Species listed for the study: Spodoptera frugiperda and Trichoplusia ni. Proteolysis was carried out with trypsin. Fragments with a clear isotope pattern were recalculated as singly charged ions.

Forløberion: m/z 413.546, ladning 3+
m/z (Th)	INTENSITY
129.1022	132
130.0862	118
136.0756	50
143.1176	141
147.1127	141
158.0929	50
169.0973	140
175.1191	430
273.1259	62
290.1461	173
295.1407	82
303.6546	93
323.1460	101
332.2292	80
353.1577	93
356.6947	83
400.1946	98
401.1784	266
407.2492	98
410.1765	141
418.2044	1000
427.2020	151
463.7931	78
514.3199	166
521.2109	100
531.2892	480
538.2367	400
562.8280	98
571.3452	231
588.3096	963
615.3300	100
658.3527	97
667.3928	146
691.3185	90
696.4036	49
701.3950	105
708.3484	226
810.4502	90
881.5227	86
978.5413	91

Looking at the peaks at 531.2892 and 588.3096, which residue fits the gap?
A gap of 57.0204 fits glycine (G), residue mass 57.0215.

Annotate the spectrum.
175.1191 is y1+; 290.1461 is y2+; 418.2044 is y3+; 531.2892 is y4+; 588.3096 is y5+; 701.3950 is y6+; 353.1577 is b3+; 410.1765 is b4+; 538.2367 is b5+; 708.3484 is b7+; 158.0929 is y1-NH3+; 400.1946 is y3-H2O+; 401.1784 is y3-NH3+; 521.2109 is b5-NH3+; 691.3185 is b7-NH3+; 323.1460 is int. HGQ

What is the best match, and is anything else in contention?
NTHGQLGLQDR
Confidence: secure, 99%

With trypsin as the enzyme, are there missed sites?
None were missed.

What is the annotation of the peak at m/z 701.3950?
The m/z 701.3950 peak is y6+, meaning the last 6 residues (LGLQDR), charge 1+.